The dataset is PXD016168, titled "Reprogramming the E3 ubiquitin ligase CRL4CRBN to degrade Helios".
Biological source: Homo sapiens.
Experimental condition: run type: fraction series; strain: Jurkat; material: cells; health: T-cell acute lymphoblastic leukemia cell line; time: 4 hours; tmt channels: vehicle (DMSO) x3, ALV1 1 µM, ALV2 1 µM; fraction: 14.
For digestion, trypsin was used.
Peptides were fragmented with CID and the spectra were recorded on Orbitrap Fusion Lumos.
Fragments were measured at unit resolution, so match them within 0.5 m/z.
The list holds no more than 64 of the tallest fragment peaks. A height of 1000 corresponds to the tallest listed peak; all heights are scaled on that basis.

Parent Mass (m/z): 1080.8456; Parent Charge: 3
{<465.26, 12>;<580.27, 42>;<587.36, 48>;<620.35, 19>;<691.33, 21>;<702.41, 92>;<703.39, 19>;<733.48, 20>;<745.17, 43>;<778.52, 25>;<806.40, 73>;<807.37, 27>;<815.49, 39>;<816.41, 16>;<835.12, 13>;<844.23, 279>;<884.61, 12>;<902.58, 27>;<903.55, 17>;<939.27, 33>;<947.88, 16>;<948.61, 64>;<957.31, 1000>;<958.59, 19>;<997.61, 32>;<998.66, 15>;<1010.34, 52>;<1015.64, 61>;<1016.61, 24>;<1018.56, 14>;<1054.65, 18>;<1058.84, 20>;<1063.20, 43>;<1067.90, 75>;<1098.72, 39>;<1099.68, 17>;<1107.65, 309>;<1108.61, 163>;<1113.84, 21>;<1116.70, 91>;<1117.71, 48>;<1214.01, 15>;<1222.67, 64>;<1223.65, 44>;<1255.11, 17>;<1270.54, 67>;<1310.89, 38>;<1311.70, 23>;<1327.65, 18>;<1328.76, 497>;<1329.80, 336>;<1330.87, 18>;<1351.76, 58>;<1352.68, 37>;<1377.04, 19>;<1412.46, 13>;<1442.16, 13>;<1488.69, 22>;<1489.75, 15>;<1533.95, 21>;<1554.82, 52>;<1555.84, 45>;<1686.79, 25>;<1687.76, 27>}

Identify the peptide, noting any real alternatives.
[+229.1629]-ELDDISLTPDPEPTHEDPNYLMANER
Estimated confidence: 99%

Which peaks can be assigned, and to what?
587.36 is b3, 620.35 is y5, 702.41 is b4, 703.39 is b4 iso1, 733.48 is y6, 815.49 is b5, 816.41 is b5 iso1, 844.23 is y14++, 902.58 is b6, 903.55 is b6 iso1, 957.31 is y16++, 997.61 is b7-H2O, 998.66 is b7-H2O iso1, 1015.64 is b7, 1016.61 is b7 iso1, 1063.20 is y18++, 1098.72 is b8-H2O, 1099.68 is b8-H2O iso1, 1107.65 is y9, 1108.61 is y9 iso1, 1113.84 is y19++, 1116.70 is b8, 1117.71 is b8 iso1, 1222.67 is y10, 1223.65 is y10 iso1, 1328.76 is b10, 1329.80 is b10 iso1, 1351.76 is y11, 1352.68 is y11 iso1, 1488.69 is y12, 1489.75 is y12 iso1, 1533.95 is b25++, 1554.82 is b12, 1555.84 is b12 iso1, 1686.79 is y14, 1687.76 is y14 iso1

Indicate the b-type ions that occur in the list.
b3, b4, b5, b6, b7, b8, b10, b12 and b25.

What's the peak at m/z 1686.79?
Identity of m/z 1686.79: y14 - the last 14 residues (PTHEDPNYLMANER), charge 1+.